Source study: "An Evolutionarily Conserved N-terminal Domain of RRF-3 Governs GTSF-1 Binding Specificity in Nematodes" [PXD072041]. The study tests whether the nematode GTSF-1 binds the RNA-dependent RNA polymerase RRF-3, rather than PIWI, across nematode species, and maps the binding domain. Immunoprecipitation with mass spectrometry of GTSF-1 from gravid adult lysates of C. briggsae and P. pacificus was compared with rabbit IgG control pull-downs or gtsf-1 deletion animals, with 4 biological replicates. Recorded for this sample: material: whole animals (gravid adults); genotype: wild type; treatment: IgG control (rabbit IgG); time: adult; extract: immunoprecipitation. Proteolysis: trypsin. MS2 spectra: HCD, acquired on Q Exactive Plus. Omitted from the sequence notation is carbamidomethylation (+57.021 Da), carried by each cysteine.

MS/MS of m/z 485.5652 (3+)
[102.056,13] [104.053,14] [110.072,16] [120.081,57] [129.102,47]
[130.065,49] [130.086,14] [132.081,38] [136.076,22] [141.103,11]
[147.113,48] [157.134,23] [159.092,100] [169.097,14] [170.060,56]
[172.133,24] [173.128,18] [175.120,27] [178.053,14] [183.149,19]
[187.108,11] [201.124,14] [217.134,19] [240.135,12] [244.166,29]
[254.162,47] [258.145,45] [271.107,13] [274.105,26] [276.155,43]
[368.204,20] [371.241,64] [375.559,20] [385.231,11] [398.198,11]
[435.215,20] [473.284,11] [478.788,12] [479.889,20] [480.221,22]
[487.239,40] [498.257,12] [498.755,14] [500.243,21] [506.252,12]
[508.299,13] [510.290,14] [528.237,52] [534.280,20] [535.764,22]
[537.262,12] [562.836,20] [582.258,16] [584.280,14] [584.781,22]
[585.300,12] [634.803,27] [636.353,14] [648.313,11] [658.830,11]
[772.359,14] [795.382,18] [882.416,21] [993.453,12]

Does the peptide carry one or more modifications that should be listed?
No, there is none to report.

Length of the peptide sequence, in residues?
Peptide length = 12 residues.

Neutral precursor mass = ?
1453.674 Da. Working: subtract the proton mass 1.00728 from the m/z, then multiply by 3.

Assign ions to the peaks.
* 159.092 = imm W
* 120.081 = imm F
* 130.065 = y2-NH3^2
* 147.113 = y1
* 129.102 = y1-H2O
* 258.145 = y2-H2O
* 276.155 = y2
* 634.803 = y11^2
* 274.105 = internal TGD
* 480.221 = p-NH3^3 13C
* 882.416 = y7
* 479.889 = p-NH3^3
* 795.382 = y6
* 584.280 = y10^2
* 130.086 = y1-NH3
* 498.755 = y8^2 13C
* 102.056 = imm E
* 498.257 = y8^2
* 648.313 = y5
* 398.198 = y6^2

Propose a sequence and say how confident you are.
WTGDLSFEKDEK
Chance of being right: 99%

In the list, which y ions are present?
y1, y2, y5, y6, y7, y8, y10 and y11.

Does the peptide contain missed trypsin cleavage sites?
1, located after K9.